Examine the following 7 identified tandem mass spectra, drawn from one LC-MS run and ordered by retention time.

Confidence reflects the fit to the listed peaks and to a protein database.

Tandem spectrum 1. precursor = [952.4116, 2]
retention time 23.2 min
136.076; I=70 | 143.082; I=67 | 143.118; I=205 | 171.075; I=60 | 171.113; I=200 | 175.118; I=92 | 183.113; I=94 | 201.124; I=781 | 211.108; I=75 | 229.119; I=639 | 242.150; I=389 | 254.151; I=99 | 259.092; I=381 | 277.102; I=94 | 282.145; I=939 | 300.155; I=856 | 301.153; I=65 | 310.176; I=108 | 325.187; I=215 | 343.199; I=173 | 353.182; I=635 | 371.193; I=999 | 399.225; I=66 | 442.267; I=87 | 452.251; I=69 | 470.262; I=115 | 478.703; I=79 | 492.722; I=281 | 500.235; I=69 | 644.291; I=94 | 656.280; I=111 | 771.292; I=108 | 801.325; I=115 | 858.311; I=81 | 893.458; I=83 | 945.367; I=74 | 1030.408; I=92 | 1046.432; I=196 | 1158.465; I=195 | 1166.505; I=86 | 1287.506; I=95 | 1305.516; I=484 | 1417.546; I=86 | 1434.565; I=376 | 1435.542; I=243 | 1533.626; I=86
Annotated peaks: 143.082 AA internal, 143.118 VA-CO internal, 171.113 VA internal, 201.124 a2, 211.108 b2-H2O, 229.119 b2, 242.150 VAA internal, 259.092 y2-H2O, 277.102 y2, 282.145 b3-H2O, 300.155 b3, 301.153 TAGA internal, 343.199 a4, 353.182 b4-H2O, 371.193 b4, 442.267 a5, 452.251 b5-H2O, 470.262 b5, 801.325 y8, 1046.432 y11, 1287.506 y14-H2O, 1305.516 y14, 1434.565 y15, 1533.626 y16
ID: EVAAVEGSDTGSHSTAGAEE [90%]

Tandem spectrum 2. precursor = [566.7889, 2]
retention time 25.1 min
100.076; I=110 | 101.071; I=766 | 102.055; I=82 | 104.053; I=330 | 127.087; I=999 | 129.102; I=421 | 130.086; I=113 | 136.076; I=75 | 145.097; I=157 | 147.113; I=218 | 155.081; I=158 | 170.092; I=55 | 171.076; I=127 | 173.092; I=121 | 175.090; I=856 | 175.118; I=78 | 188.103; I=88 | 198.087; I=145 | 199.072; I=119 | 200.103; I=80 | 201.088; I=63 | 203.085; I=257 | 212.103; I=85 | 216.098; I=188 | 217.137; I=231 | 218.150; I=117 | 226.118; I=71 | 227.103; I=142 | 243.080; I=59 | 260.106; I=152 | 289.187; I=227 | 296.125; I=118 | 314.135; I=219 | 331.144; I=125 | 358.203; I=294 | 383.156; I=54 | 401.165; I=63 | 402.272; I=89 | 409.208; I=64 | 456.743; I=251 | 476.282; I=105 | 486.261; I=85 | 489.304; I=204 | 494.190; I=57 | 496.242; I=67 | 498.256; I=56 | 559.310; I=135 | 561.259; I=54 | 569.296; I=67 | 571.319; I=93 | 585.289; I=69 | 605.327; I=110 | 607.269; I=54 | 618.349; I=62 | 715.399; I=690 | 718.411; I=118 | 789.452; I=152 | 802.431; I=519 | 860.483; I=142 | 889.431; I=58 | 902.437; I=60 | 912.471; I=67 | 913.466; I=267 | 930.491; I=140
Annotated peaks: 101.071 Q immonium, 102.055 E immonium, 104.053 M immonium, 129.102 y1-H2O, 130.086 y1-NH3, 147.113 y1, 175.090 a2, 188.103 QS-CO internal, 198.087 QS-H2O internal, 203.085 b2, 216.098 QS internal, 218.150 y2, 227.103 PE internal, 260.106 MQ internal, 289.187 y3, 296.125 SPE-H2O internal, 314.135 SPE internal, 331.144 b3, 358.203 y7++, 401.165 SPES internal, 402.272 y4, 456.743 y9-H2O++, 489.304 y5, 498.256 PESIA internal, 569.296 PESIAA internal, 618.349 y6, 715.399 y7, 802.431 y8, 912.471 y9-H2O, 913.466 y9-NH3, 930.491 y9
ID: AMQSPESIAAK [99%]

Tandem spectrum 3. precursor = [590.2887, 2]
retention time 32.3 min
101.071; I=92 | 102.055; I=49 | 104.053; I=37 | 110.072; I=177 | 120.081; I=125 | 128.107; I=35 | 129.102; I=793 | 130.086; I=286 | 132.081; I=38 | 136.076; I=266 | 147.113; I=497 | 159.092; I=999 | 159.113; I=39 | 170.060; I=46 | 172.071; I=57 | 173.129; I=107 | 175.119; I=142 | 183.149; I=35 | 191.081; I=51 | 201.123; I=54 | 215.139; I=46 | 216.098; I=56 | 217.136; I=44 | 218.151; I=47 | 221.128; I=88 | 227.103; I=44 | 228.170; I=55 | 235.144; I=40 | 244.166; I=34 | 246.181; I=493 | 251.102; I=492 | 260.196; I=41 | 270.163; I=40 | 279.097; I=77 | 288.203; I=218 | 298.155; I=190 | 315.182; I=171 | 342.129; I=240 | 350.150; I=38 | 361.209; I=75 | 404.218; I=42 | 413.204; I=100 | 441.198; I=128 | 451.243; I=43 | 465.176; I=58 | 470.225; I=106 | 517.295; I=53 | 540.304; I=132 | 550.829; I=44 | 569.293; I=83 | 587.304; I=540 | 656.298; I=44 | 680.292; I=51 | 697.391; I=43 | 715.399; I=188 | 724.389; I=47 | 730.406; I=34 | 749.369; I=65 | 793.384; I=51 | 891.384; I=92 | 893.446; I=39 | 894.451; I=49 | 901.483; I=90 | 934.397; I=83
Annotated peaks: 102.055 E immonium, 129.102 y1-H2O, 130.086 y1-NH3, 136.076 Y immonium, 147.113 y1, 159.092 W immonium, 227.103 PE internal, 228.170 y2-H2O, 246.181 y2, 251.102 a2, 279.097 b2, 315.182 WK internal, 342.129 PED internal, 350.150 YW internal, 361.209 y3, 441.198 PEDV internal, 451.243 y7++, 465.176 b3, 470.225 KPED internal, 569.293 y5-H2O, 587.304 y5, 697.391 y6-H2O, 715.399 y6, 901.483 y7, 934.397 b7
ID: DYWKPEDVK [99%]

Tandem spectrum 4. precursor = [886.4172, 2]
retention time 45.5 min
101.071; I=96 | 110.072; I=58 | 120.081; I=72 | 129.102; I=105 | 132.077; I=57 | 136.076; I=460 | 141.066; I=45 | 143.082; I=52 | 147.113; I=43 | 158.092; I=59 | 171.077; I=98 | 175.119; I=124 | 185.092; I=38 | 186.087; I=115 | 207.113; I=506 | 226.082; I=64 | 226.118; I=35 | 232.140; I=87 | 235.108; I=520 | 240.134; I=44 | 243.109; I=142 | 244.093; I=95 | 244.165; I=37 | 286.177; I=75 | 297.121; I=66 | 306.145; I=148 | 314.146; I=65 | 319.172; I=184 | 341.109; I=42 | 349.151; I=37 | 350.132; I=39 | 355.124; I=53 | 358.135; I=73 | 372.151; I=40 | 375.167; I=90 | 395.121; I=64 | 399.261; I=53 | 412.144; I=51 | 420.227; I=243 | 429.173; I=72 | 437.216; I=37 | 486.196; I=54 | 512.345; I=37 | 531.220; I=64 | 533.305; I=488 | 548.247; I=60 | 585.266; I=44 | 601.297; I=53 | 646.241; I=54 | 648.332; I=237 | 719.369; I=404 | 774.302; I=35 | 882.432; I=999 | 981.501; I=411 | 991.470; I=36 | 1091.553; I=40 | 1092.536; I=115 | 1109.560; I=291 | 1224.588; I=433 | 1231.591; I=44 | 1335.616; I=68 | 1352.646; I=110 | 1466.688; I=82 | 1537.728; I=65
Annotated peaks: 101.071 Q immonium, 136.076 Y immonium, 158.092 y1-NH3, 175.119 y1, 186.087 AN internal, 207.113 a2, 232.140 y2, 235.108 b2, 243.109 NQ internal, 244.093 QD internal, 306.145 b3, 314.146 ANQ internal, 319.172 y3, 349.151 YAN internal, 358.135 NQD internal, 372.151 QDQ internal, 429.173 ANQD internal, 486.196 NQDQ internal, 531.220 b5-NH3, 533.305 y5, 548.247 b5, 646.241 b6-NH3, 648.332 y6, 719.369 y7, 774.302 b7-NH3, 882.432 y8, 981.501 y9, 1091.553 y10-H2O, 1092.536 y10-NH3, 1109.560 y10, 1224.588 y11, 1335.616 y12-NH3, 1352.646 y12, 1466.688 y13, 1537.728 y14
ID: AYANQDQVYADLTSGR [99%]

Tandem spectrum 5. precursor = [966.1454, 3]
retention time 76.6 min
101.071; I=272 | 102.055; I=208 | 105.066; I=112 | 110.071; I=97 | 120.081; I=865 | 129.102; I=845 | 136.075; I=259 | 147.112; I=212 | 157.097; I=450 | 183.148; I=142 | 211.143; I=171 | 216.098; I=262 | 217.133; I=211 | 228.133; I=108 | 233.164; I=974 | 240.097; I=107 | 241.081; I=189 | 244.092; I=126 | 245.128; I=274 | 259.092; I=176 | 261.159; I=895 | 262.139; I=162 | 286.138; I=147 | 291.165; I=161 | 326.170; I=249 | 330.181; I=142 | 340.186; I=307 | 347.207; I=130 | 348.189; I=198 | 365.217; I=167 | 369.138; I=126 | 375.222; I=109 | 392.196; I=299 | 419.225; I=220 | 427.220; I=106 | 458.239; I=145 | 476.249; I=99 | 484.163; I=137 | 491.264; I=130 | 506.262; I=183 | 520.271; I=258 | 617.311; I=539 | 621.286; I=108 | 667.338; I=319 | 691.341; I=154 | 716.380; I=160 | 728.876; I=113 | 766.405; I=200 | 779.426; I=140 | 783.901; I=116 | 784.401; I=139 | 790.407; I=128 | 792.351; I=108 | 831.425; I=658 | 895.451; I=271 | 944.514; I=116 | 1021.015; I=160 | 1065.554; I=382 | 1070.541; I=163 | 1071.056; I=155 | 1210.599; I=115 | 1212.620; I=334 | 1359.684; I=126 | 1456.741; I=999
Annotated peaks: 101.071 Q immonium, 102.055 E immonium, 110.071 H immonium, 120.081 F immonium, 129.102 a2, 147.112 y1, 157.097 b2, 262.139 y2, 286.138 b3, 326.170 PID internal, 375.222 y3, 506.262 y4, 621.286 y5, 831.425 y7, 944.514 y8, 1021.015 y17++, 1070.541 y18++
ID: GVEEQDVVVQVEDHEFLLPIDMIDK [90%]

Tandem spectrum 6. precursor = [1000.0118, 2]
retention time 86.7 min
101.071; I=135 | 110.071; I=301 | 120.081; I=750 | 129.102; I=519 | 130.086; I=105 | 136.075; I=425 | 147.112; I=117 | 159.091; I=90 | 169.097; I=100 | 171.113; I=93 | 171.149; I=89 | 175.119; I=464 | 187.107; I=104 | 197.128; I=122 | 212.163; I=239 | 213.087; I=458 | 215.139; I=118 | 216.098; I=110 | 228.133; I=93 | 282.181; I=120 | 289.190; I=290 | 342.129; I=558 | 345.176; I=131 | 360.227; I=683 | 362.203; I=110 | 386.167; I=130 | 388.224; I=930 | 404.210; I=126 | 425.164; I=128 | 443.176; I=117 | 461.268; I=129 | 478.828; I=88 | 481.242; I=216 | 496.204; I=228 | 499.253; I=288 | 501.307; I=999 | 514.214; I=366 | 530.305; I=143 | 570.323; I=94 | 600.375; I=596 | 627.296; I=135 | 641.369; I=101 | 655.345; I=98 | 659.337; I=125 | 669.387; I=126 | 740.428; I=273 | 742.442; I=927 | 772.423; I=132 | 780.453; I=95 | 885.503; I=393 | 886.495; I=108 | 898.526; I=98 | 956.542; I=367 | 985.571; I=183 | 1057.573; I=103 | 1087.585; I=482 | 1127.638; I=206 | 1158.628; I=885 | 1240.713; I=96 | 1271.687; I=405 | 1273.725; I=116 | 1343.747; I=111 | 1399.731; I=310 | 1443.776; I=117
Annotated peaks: 101.071 Q immonium, 175.119 y1, 187.107 a2, 530.305 y4, 659.337 y5, 772.423 y6, 885.503 y7, 956.542 y8, 1087.585 y9, 1158.628 y10, 1271.687 y11, 1443.776 y13
ID: DVPDETAIAMALIENIQR [99%]

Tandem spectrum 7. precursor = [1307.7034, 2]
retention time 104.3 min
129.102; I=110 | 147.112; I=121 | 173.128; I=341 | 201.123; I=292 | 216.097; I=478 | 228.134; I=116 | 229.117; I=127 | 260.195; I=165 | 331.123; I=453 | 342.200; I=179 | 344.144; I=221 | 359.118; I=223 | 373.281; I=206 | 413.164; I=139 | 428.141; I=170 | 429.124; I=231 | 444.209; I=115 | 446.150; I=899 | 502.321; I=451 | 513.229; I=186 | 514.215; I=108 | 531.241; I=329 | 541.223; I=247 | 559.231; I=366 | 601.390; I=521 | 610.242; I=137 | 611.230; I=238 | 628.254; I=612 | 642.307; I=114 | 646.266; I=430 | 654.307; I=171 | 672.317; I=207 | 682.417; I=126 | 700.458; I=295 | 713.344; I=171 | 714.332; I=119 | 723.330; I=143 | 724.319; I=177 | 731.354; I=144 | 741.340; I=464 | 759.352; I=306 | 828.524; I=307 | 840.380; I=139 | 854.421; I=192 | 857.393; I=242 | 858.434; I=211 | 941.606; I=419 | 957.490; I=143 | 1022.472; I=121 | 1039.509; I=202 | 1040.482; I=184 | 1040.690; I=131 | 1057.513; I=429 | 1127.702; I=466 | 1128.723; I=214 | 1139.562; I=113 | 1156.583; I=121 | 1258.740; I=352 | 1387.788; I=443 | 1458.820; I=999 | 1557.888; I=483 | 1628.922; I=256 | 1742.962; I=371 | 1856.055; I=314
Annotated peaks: 129.102 y1-H2O, 147.112 y1, 173.128 a2, 201.123 b2, 216.097 SQ internal, 228.134 LN internal, 229.117 DI internal, 260.195 y2, 331.123 SQD internal, 342.200 DIL internal, 344.144 DDI internal, 359.118 QDD internal, 373.281 y3, 444.209 ISQD internal, 446.150 SQDD internal, 502.321 y4, 513.229 b5-H2O, 514.215 b5-NH3, 531.241 b5, 601.390 y5, 628.254 b6-H2O, 646.266 b6, 700.458 y6, 731.354 a7, 741.340 b7-H2O, 759.352 b7, 828.524 y7, 854.421 b8-H2O, 941.606 y8, 1039.509 b10-H2O, 1040.482 b10-NH3, 1057.513 b10, 1127.702 y10, 1139.562 b11-NH3, 1156.583 b11, 1258.740 y11, 1387.788 y12, 1458.820 y13, 1557.888 y14, 1628.922 y15, 1742.962 y16, 1856.055 y17
ID: SISQDDILNAVAEMSVLQVVELIK [99%]

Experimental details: The digestion used trypsin. Instrument: Q Exactive HF, HCD.